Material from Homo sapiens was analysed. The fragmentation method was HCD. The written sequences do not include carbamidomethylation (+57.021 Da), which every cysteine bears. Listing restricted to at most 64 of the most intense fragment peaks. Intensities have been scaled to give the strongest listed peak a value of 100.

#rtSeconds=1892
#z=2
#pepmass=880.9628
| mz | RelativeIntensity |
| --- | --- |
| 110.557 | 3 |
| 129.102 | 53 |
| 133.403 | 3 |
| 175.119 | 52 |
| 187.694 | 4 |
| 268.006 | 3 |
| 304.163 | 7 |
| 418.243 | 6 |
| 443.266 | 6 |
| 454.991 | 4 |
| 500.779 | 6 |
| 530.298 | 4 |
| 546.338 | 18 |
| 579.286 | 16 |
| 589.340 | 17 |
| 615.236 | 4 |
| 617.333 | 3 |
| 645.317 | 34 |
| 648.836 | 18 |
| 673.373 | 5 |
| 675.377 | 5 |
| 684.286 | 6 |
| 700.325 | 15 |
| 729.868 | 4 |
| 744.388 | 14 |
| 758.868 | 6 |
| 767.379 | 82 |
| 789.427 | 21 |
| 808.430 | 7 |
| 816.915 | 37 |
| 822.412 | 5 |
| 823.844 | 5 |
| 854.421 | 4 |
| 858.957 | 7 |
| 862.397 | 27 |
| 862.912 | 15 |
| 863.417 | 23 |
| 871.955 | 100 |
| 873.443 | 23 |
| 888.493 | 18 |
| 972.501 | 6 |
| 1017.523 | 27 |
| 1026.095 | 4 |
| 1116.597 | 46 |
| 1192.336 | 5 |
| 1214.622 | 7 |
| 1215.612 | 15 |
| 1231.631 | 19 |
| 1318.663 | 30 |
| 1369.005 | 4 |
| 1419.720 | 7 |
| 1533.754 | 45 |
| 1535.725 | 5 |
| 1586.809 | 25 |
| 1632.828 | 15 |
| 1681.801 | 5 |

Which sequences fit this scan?
KVGGTSDVEVNEKKDR
How sure: 0.99

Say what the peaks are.
175.119 (y1), 418.243 (y3), 546.338 (y4), 675.377 (y5), 789.427 (y6), 888.493 (y7), 1017.523 (y8), 1116.597 (y9), 1231.631 (y10), 1318.663 (y11), 1419.720 (y12), 1533.754 (y14), 767.379 (y14++), 1632.828 (y15), 816.915 (y15++), 443.266 (b5), 530.298 (b6), 645.317 (b7), 744.388 (b8), 873.443 (b9), 972.501 (b10), 1586.809 (b15), 1214.622 (y10-NH3), 729.868 (y13-H2O++), 758.868 (y14-NH3++), 871.955 (prec-H2O++)

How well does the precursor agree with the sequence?
We calculate m/z 880.9605, so the error is +2.6 ppm.

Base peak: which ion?
The ion prec-H2O++ gives the peak at m/z 871.955; it corresponds to the whole peptide after loss of water.

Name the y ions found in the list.
y1, y3, y4, y5, y6, y7, y8, y9, y10, y11, y12, y14 and y15.

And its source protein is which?
60 kDa heat shock protein, mitochondrial (HSPD1, P10809), residues 405 to 420.